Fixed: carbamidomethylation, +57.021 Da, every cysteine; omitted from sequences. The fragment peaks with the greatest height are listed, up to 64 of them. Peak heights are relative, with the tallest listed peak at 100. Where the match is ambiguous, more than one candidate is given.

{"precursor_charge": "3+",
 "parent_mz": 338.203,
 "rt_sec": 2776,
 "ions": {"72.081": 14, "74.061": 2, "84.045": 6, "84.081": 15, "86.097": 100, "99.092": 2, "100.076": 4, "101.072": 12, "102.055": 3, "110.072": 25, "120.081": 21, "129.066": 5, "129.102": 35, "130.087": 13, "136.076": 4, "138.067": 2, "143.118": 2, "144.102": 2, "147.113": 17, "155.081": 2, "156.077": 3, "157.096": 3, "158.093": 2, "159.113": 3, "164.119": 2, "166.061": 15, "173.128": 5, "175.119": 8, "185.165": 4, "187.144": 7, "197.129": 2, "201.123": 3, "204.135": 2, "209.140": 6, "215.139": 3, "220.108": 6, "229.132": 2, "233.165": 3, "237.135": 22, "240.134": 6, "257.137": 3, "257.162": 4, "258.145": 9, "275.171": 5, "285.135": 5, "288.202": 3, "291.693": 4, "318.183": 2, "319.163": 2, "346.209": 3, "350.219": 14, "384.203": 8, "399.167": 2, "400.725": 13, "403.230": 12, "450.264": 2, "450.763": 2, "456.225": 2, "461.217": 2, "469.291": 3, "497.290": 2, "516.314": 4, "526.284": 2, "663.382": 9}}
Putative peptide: IVHFIGAQK
Certainty: 0.99
Modifications: none | Backbone bonds with an ion: 8 of 8 | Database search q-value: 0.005 | Taxon: Caenorhabditis elegans | Observed mass: 1011.587 Da | Order not fixed by the main ion series: none
Fragment assignments: 72.081: imm(V); 74.061: y1(2+); 84.045: imm(Q-NH3); 84.081: imm(K-NH3); 86.097: imm(L/I); 101.072: imm(Q); 110.072: imm(H); 120.081: imm(F); 129.066: int. GA; 129.102: y1-H2O; 130.087: y1-NH3; 147.113: y1; 185.165: a2; 209.140: int. VH-CO; 237.135: int. VH; 257.162: y2-H2O; 258.145: y2-NH3; 275.171: y2; 285.135: int. HF; 318.183: int. FIG; 346.209: y3; 350.219: b3; 384.203: int. VHF; 400.725: y7(2+); 403.230: y4; 450.264: y8(2+); 450.763: y8(2+) iso1; 469.291: a4; 497.290: b4; 516.314: y5; 663.382: y6

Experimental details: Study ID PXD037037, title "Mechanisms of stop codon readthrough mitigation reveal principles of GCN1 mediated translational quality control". The study covers Caenorhabditis elegans and Homo sapiens. Proteolytic enzyme: trypsin. Fragmentation by HCD; spectra measured on Q Exactive HF.